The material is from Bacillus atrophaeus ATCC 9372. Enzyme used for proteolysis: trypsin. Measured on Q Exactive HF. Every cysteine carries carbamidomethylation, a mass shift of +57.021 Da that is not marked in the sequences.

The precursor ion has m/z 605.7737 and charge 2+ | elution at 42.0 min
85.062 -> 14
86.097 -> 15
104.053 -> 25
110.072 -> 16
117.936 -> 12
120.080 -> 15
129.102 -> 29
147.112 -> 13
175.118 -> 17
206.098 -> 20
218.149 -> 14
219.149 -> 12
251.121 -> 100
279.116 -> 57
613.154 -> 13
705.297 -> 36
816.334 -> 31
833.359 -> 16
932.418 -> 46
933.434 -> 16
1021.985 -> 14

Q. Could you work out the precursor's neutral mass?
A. With 1.00728 as the proton mass, (m/z − 1.00728) × 2 = 1209.533 Da.

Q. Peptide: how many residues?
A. Residues: 10.

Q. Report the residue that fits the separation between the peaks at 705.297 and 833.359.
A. For a gap of 128.062, the match is glutamine (Q), with residue mass 128.059.

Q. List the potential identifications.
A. MFVQNEEDAK [99%]

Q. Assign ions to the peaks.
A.
147.112,y(1)
218.149,y(2)
705.297,y(6)
833.359,y(7)
932.418,y(8)
279.116,b(2)
129.102,y(1)-H2O
816.334,y(7)-NH3
251.121,a(2)
104.053,imm M
120.080,imm F

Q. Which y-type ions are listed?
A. y1, y2, y6, y7 and y8.

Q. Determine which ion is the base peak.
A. The peak at m/z 251.121 comes from a(2), that is, the first 2 residues (MF), charge 1+, minus CO.